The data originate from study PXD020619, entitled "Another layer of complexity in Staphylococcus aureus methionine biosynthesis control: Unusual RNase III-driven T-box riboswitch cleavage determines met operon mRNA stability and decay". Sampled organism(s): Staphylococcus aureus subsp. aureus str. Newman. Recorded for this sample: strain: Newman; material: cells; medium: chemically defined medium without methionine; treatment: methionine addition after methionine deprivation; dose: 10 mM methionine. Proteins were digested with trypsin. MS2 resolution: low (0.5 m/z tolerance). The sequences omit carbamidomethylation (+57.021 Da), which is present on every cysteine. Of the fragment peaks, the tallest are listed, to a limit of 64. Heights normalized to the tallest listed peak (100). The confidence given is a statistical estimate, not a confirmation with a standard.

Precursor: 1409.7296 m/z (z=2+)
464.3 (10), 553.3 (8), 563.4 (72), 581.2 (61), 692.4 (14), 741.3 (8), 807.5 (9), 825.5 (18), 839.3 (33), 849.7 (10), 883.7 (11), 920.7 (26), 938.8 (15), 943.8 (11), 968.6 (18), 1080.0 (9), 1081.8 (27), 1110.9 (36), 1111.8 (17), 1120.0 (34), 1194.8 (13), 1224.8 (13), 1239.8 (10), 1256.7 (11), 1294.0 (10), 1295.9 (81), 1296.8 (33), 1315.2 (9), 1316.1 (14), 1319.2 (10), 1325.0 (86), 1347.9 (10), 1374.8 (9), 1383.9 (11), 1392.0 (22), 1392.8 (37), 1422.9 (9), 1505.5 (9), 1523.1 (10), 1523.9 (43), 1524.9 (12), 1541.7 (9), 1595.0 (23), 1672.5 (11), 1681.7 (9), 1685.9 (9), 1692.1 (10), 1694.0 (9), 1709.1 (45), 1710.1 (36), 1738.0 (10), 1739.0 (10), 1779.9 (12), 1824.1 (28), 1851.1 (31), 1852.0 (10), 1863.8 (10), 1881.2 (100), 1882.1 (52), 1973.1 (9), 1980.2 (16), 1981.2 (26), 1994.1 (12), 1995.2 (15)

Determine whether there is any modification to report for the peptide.
Yes, it has a heavy SILAC label on K25.

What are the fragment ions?
968.6	y7
1081.8	y8 +L
1194.8	y9 +L
1595.0	y13
1709.1	y14 +N
1824.1	y15 +D
1881.2	y16 +G
1994.1	y17 +I
1120.0	y19++ +PF
1325.0	y23++
825.5	b8
938.8	b9 +I
1224.8	b12 +GDN
1738.0	b17
1851.1	b18 +L
1980.2	b19 +E
1692.1	y14-NH3
464.3	b5-H2O
807.5	b8-H2O
920.7	b9-H2O
1110.9	b11 or y19-H2O++
1295.9	y10 or b13
1523.9	y12 or b15
1710.1	y14 isotope
1739.0	b17 isotope
1852.0	b18 isotope
1882.1	y16 isotope
1995.2	y17 isotope

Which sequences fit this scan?
1) AVHSSVPFIGDNAIDTLLEFYNLFK(+8.01)	99%